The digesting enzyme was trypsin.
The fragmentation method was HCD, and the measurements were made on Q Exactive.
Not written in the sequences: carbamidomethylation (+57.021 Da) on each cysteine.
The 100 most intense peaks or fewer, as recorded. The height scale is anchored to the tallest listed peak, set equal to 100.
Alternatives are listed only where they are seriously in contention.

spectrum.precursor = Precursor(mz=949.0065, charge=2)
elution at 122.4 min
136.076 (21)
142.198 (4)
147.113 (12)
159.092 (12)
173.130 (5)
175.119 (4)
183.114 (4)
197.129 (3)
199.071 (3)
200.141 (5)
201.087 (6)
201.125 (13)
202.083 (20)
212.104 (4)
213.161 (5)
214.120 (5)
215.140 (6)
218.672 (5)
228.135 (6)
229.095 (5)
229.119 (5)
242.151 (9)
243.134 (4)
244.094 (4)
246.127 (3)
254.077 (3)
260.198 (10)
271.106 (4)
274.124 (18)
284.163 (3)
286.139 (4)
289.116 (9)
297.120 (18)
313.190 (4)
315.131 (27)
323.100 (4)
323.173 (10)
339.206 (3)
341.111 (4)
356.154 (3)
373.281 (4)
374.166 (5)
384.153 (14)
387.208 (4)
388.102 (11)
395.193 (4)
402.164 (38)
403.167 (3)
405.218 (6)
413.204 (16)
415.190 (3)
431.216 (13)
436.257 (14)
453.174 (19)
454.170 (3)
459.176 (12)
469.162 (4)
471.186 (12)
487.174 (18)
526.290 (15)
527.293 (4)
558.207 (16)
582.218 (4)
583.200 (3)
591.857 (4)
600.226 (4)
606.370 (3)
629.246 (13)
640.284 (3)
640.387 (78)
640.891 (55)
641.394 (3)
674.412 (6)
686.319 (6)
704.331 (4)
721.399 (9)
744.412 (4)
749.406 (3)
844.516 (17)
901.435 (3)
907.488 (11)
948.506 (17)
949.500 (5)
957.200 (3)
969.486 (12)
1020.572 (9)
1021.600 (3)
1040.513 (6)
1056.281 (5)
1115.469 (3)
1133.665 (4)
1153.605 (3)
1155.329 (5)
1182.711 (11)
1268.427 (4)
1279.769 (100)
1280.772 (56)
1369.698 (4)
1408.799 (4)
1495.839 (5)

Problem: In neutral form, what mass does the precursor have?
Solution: The calculation (m/z − 1.00728) × 2 returns 1895.998 Da.

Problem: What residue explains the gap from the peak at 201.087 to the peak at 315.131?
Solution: Difference 114.044, in line with asparagine (N) (residue mass 114.043).

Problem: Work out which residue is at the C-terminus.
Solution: K, that is, lysine.

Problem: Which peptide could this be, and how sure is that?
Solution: [Acetyl]-ASNSSEPPQIAVDSVLLK
Estimated probability: 99%

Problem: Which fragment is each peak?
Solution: 147.113 = y1, 260.198 = y2, 373.281 = y3, 674.412 = y6, 844.516 = y8, 1182.711 = y11, 591.857 = y11++, 1279.769 = y12, 640.387 = y12++, 1408.799 = y13, 1495.839 = y14, 201.087 = b2, 315.131 = b3, 402.164 = b4, 297.120 = b3-H2O, 384.153 = b4-H2O, 471.186 = b5-H2O, 600.226 = b6-H2O, 374.166 = a4, 202.083 = internal SN, 213.161 = internal VL, 242.151 = internal QI, 271.106 = internal SNS-H2O, 286.139 = internal AVD, 289.116 = internal SNS, 313.190 = internal QIA, 323.173 = internal PPQ, 339.206 = internal PQI, 436.257 = internal PPQI, 403.167 = b4 M+1, 640.891 = y12++ M+1, 641.394 = y12++ M+2, 1280.772 = y12 M+1

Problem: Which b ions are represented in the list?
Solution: b2, b3 and b4.

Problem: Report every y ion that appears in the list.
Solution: y1, y2, y3, y6, y8, y11, y12, y13 and y14.